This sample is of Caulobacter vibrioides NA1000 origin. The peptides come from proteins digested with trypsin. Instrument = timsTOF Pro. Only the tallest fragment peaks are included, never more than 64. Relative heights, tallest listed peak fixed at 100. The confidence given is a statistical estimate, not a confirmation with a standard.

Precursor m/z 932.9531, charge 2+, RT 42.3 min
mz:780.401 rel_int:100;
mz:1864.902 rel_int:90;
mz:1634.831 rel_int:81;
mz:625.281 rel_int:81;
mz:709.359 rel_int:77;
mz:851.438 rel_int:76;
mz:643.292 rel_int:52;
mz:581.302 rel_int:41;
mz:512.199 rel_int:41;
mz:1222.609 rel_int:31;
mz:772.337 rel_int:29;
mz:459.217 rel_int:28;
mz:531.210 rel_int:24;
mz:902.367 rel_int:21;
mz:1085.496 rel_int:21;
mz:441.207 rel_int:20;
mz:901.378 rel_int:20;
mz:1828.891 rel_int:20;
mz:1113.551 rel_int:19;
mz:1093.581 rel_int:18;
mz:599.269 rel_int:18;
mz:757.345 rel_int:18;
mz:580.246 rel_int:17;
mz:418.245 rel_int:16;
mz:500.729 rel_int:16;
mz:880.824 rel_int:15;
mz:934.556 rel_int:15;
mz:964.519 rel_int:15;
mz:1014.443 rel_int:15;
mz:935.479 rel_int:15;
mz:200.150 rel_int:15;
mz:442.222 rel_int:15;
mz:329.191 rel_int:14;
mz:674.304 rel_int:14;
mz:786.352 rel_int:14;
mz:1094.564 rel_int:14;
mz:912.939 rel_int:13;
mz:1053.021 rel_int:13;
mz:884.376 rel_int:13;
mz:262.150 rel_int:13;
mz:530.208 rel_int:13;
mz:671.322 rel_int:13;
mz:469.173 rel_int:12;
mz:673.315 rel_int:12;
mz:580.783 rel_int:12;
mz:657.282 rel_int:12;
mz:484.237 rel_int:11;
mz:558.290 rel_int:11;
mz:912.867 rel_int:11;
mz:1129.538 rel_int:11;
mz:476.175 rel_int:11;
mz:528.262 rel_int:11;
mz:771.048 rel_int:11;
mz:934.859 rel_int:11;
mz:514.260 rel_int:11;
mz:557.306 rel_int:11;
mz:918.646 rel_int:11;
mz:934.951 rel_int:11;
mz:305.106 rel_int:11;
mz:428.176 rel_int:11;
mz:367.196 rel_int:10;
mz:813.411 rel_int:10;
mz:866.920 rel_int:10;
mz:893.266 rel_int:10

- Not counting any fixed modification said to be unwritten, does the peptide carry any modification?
  No, none to report.

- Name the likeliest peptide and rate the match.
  {"DDPTTLEELAAQYGVSR": "99%"}

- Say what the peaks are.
  262.15 → y2
418.25 → y4
581.30 → y5
709.36 → y6
780.40 → y7
851.44 → y8
964.52 → y9
1093.58 → y10
1222.61 → y11
1634.83 → y15
530.21 → b5
643.29 → b6
772.34 → b7
901.38 → b8
1014.44 → b9
1085.50 → b10
866.92 → y16-NH3++
512.20 → b5-H2O
625.28 → b6-H2O
671.32 → internal PTTLEE

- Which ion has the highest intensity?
  The peak at m/z 780.401 comes from y7, that is, the last 7 residues (AQYGVSR), charge 1+.

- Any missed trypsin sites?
  The peptide contains none.

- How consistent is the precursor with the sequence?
  Expected m/z 932.9498; deviation +3.5 ppm.